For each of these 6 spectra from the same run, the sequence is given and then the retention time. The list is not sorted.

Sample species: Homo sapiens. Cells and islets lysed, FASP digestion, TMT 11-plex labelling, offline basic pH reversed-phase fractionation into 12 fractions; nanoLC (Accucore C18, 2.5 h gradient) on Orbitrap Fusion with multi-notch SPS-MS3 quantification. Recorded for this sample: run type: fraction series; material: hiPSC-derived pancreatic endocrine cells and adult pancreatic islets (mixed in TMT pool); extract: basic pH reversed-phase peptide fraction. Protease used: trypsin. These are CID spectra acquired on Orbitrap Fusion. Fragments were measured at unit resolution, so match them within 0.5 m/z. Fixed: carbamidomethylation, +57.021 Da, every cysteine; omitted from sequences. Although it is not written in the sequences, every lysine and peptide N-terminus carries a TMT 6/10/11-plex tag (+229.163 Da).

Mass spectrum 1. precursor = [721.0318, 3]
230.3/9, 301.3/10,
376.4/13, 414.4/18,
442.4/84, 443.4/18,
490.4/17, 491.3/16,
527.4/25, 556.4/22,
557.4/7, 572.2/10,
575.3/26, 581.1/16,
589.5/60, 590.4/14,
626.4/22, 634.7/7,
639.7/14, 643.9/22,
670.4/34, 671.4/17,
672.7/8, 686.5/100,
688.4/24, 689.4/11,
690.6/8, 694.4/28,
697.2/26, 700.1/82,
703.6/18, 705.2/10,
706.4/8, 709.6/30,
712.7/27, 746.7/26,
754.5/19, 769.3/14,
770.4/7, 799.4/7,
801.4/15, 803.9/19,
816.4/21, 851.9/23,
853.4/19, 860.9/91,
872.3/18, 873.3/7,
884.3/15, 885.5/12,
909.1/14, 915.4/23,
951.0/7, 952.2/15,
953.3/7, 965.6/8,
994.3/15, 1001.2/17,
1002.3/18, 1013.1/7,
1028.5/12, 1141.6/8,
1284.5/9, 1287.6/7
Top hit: VIFPDAEM(ox)EDVNNPGLR
Probability correct: 99%
Also possible: none in contention
Ions assigned:
230.3/9 [n/a], 301.3/10 [a1],
376.4/13 [n/a], 414.4/18 [a2],
442.4/84 [b2 or y4], 443.4/18 [n/a],
490.4/17 [n/a], 491.3/16 [n/a],
527.4/25 [n/a], 556.4/22 [y5],
557.4/7 [y5 13C], 572.2/10 [n/a],
575.3/26 [n/a], 581.1/16 [y10++],
589.5/60 [b3], 590.4/14 [b3 13C],
626.4/22 [n/a], 634.7/7 [n/a],
639.7/14 [b9++], 643.9/22 [n/a],
670.4/34 [y6], 671.4/17 [y6 13C],
672.7/8 [n/a], 686.5/100 [b4],
688.4/24 [n/a], 689.4/11 [n/a],
690.6/8 [n/a], 694.4/28 [n/a],
697.2/26 [b10++], 700.1/82 [n/a],
703.6/18 [n/a], 705.2/10 [n/a],
706.4/8 [n/a], 709.6/30 [n/a],
712.7/27 [n/a], 746.7/26 [b11++],
754.5/19 [n/a], 769.3/14 [n/a],
770.4/7 [n/a], 799.4/7 [n/a],
801.4/15 [n/a], 803.9/19 [n/a],
816.4/21 [n/a], 851.9/23 [n/a],
853.4/19 [n/a], 860.9/91 [y15++ or b13++],
872.3/18 [n/a], 873.3/7 [n/a],
884.3/15 [n/a], 885.5/12 [n/a],
909.1/14 [b14++], 915.4/23 [n/a],
951.0/7 [n/a], 952.2/15 [n/a],
953.3/7 [n/a], 965.6/8 [n/a],
994.3/15 [b16++], 1001.2/17 [n/a],
1002.3/18 [n/a], 1013.1/7 [n/a],
1028.5/12 [n/a], 1141.6/8 [n/a],
1284.5/9 [n/a], 1287.6/7 [n/a]
Retention time: 113.9 min

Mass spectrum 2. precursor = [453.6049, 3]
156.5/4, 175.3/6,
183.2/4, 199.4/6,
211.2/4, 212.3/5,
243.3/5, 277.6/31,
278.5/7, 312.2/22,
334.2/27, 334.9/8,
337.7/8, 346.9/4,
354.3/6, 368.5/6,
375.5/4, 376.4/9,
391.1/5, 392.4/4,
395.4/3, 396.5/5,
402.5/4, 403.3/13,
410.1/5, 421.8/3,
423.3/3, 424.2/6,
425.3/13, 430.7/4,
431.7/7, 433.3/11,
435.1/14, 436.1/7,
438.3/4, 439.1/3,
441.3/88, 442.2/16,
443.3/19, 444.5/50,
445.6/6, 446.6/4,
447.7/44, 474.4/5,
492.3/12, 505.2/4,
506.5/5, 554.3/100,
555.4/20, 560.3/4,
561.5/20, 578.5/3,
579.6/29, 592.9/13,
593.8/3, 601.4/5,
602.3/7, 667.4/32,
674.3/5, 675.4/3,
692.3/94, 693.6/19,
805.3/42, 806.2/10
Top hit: YVSLLIEHR
Probability correct: 99%
Also possible: none in contention
Ions assigned:
156.5/4 [n/a], 175.3/6 [n/a],
183.2/4 [n/a], 199.4/6 [n/a],
211.2/4 [n/a], 212.3/5 [n/a],
243.3/5 [n/a], 277.6/31 [y4++],
278.5/7 [n/a], 312.2/22 [y2],
334.2/27 [y5++], 334.9/8 [n/a],
337.7/8 [b4-H2O++], 346.9/4 [n/a],
354.3/6 [n/a], 368.5/6 [n/a],
375.5/4 [n/a], 376.4/9 [n/a],
391.1/5 [n/a], 392.4/4 [n/a],
395.4/3 [n/a], 396.5/5 [n/a],
402.5/4 [n/a], 403.3/13 [b5++],
410.1/5 [n/a], 421.8/3 [n/a],
423.3/3 [n/a], 424.2/6 [n/a],
425.3/13 [y7-H2O++], 430.7/4 [n/a],
431.7/7 [n/a], 433.3/11 [n/a],
435.1/14 [n/a], 436.1/7 [n/a],
438.3/4 [n/a], 439.1/3 [n/a],
441.3/88 [y3], 442.2/16 [y3 13C],
443.3/19 [n/a], 444.5/50 [n/a],
445.6/6 [n/a], 446.6/4 [n/a],
447.7/44 [precursor-H2O+++], 474.4/5 [n/a],
492.3/12 [b2], 505.2/4 [n/a],
506.5/5 [n/a], 554.3/100 [y4],
555.4/20 [y4 13C], 560.3/4 [n/a],
561.5/20 [n/a], 578.5/3 [n/a],
579.6/29 [n/a], 592.9/13 [b8++],
593.8/3 [n/a], 601.4/5 [n/a],
602.3/7 [n/a], 667.4/32 [y5],
674.3/5 [n/a], 675.4/3 [n/a],
692.3/94 [b4], 693.6/19 [n/a],
805.3/42 [b5], 806.2/10 [b5 13C]
Retention time: 68.1 min

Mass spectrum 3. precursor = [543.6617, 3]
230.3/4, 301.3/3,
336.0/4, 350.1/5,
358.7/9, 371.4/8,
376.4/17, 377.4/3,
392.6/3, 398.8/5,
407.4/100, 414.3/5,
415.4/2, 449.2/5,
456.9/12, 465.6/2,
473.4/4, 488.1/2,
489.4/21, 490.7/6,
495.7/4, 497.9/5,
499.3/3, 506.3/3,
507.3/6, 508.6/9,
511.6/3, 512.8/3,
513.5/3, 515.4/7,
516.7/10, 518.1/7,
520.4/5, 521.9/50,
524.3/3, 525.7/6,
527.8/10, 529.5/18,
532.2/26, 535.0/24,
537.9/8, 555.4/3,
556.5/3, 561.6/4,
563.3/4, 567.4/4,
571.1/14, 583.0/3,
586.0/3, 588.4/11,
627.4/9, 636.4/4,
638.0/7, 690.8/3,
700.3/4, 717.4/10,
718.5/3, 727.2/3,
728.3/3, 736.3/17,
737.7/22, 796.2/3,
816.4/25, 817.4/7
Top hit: RSPQDVEVLK
Probability correct: 99%
Also possible: none in contention
Ions assigned:
230.3/4 [n/a], 301.3/3 [n/a],
336.0/4 [n/a], 350.1/5 [n/a],
358.7/9 [n/a], 371.4/8 [n/a],
376.4/17 [y1], 377.4/3 [y1 13C],
392.6/3 [n/a], 398.8/5 [n/a],
407.4/100 [b5++], 414.3/5 [n/a],
415.4/2 [n/a], 449.2/5 [n/a],
456.9/12 [b6++], 465.6/2 [n/a],
473.4/4 [b2], 488.1/2 [n/a],
489.4/21 [y2], 490.7/6 [n/a],
495.7/4 [n/a], 497.9/5 [n/a],
499.3/3 [n/a], 506.3/3 [n/a],
507.3/6 [n/a], 508.6/9 [n/a],
511.6/3 [n/a], 512.8/3 [n/a],
513.5/3 [n/a], 515.4/7 [n/a],
516.7/10 [n/a], 518.1/7 [n/a],
520.4/5 [n/a], 521.9/50 [n/a],
524.3/3 [n/a], 525.7/6 [n/a],
527.8/10 [n/a], 529.5/18 [n/a],
532.2/26 [n/a], 535.0/24 [n/a],
537.9/8 [precursor-H2O+++], 555.4/3 [n/a],
556.5/3 [n/a], 561.6/4 [n/a],
563.3/4 [n/a], 567.4/4 [n/a],
571.1/14 [b8++], 583.0/3 [n/a],
586.0/3 [n/a], 588.4/11 [y3],
627.4/9 [b9++], 636.4/4 [n/a],
638.0/7 [n/a], 690.8/3 [n/a],
700.3/4 [n/a], 717.4/10 [y4],
718.5/3 [y4 13C], 727.2/3 [n/a],
728.3/3 [n/a], 736.3/17 [n/a],
737.7/22 [n/a], 796.2/3 [n/a],
816.4/25 [y5], 817.4/7 [y5 13C]
Retention time: 37.5 min

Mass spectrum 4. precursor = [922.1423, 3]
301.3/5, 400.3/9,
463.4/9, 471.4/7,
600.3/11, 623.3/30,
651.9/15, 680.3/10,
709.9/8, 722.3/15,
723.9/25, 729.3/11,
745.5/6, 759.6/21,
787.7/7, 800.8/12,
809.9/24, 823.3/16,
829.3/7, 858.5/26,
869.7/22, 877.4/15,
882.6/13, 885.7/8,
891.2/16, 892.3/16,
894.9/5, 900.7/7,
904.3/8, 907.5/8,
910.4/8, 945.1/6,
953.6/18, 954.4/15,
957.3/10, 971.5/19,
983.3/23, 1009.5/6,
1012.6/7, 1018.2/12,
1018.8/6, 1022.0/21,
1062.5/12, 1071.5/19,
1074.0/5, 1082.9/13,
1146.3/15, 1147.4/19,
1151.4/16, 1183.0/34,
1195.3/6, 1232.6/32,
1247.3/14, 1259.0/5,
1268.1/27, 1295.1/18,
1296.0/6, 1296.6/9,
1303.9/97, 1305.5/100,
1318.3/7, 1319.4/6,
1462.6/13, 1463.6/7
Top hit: AVAEEESKGSATYCTVCSK
Probability correct: 99%
Also possible: none in contention
Ions assigned:
301.3/5 [b1], 400.3/9 [b2],
463.4/9 [y2], 471.4/7 [b3],
600.3/11 [b4], 623.3/30 [y3],
651.9/15 [b8++], 680.3/10 [b9++],
709.9/8 [n/a], 722.3/15 [y4],
723.9/25 [b10++], 729.3/11 [b5],
745.5/6 [n/a], 759.6/21 [b11++],
787.7/7 [n/a], 800.8/12 [b12-H2O++],
809.9/24 [b12++], 823.3/16 [y5],
829.3/7 [n/a], 858.5/26 [b6],
869.7/22 [n/a], 877.4/15 [n/a],
882.6/13 [b13-H2O++], 885.7/8 [n/a],
891.2/16 [n/a], 892.3/16 [n/a],
894.9/5 [n/a], 900.7/7 [n/a],
904.3/8 [n/a], 907.5/8 [n/a],
910.4/8 [y12++], 945.1/6 [y13-H2O++],
953.6/18 [n/a], 954.4/15 [n/a],
957.3/10 [n/a], 971.5/19 [b14++],
983.3/23 [y6], 1009.5/6 [y14-H2O++],
1012.6/7 [n/a], 1018.2/12 [n/a],
1018.8/6 [y14++], 1022.0/21 [b15++],
1062.5/12 [b16-H2O++], 1071.5/19 [b16++],
1074.0/5 [y15-H2O++], 1082.9/13 [y15++],
1146.3/15 [y7], 1147.4/19 [y16++],
1151.4/16 [b17++], 1183.0/34 [y17++],
1195.3/6 [b18++], 1232.6/32 [y18++],
1247.3/14 [y8], 1259.0/5 [n/a],
1268.1/27 [n/a], 1295.1/18 [n/a],
1296.0/6 [n/a], 1296.6/9 [n/a],
1303.9/97 [n/a], 1305.5/100 [n/a],
1318.3/7 [n/a], 1319.4/6 [n/a],
1462.6/13 [y11], 1463.6/7 [y11 13C]
Retention time: 46.8 min

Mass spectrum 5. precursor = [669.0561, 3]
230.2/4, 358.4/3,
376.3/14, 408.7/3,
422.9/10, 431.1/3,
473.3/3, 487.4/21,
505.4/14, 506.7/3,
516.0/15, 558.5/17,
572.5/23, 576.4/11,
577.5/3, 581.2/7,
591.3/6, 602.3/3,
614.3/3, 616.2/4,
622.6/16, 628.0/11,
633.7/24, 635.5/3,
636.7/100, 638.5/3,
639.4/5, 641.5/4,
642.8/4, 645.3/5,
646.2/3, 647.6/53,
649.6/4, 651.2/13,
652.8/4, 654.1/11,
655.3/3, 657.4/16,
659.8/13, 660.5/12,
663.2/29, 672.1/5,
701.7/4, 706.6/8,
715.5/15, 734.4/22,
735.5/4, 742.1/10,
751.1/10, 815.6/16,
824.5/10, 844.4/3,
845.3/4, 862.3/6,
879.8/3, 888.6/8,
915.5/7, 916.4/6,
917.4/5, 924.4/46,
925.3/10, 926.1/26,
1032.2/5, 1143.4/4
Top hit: QKEEGLQASAEK
Probability correct: 99%
Also possible: none in contention
Ions assigned:
230.2/4 [n/a], 358.4/3 [n/a],
376.3/14 [y1], 408.7/3 [n/a],
422.9/10 [b3++ or y6-H2O++], 431.1/3 [n/a],
473.3/3 [n/a], 487.4/21 [b4++ or y2-H2O],
505.4/14 [y2], 506.7/3 [n/a],
516.0/15 [b5++], 558.5/17 [n/a],
572.5/23 [b6++ or y9-H2O++], 576.4/11 [y3],
577.5/3 [y3 13C], 581.2/7 [n/a],
591.3/6 [n/a], 602.3/3 [n/a],
614.3/3 [n/a], 616.2/4 [n/a],
622.6/16 [n/a], 628.0/11 [n/a],
633.7/24 [n/a], 635.5/3 [n/a],
636.7/100 [b7++], 638.5/3 [n/a],
639.4/5 [n/a], 641.5/4 [n/a],
642.8/4 [n/a], 645.3/5 [n/a],
646.2/3 [n/a], 647.6/53 [n/a],
649.6/4 [n/a], 651.2/13 [n/a],
652.8/4 [n/a], 654.1/11 [n/a],
655.3/3 [n/a], 657.4/16 [n/a],
659.8/13 [n/a], 660.5/12 [n/a],
663.2/29 [n/a], 672.1/5 [b8++],
701.7/4 [n/a], 706.6/8 [b9-H2O++],
715.5/15 [b2], 734.4/22 [y5],
735.5/4 [y5 13C], 742.1/10 [b10-H2O++],
751.1/10 [b10++], 815.6/16 [b11++ or y11-H2O++],
824.5/10 [y11++], 844.4/3 [n/a],
845.3/4 [n/a], 862.3/6 [n/a],
879.8/3 [n/a], 888.6/8 [n/a],
915.5/7 [n/a], 916.4/6 [n/a],
917.4/5 [n/a], 924.4/46 [n/a],
925.3/10 [n/a], 926.1/26 [n/a],
1032.2/5 [n/a], 1143.4/4 [n/a]
Retention time: 28.3 min

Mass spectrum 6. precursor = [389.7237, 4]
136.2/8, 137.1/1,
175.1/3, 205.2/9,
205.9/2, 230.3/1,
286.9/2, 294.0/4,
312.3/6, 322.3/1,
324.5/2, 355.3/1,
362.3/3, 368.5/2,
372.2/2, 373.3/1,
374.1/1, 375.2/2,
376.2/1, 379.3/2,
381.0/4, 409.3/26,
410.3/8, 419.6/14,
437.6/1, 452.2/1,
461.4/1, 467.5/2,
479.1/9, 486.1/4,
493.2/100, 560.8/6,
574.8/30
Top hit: LSRPPGFYPHR
Probability correct: 99%
Also possible: none in contention
Ions assigned:
136.2/8 [immonium Y], 137.1/1 [n/a],
175.1/3 [y1], 205.2/9 [y3++],
205.9/2 [n/a], 230.3/1 [n/a],
286.9/2 [n/a], 294.0/4 [n/a],
312.3/6 [y2], 322.3/1 [n/a],
324.5/2 [n/a], 355.3/1 [n/a],
362.3/3 [n/a], 368.5/2 [n/a],
372.2/2 [n/a], 373.3/1 [n/a],
374.1/1 [n/a], 375.2/2 [n/a],
376.2/1 [n/a], 379.3/2 [n/a],
381.0/4 [n/a], 409.3/26 [y3],
410.3/8 [y3 13C], 419.6/14 [b6++],
437.6/1 [n/a], 452.2/1 [n/a],
461.4/1 [n/a], 467.5/2 [n/a],
479.1/9 [n/a], 486.1/4 [y8++],
493.2/100 [b7++], 560.8/6 [n/a],
574.8/30 [b8++]
Retention time: 33.7 min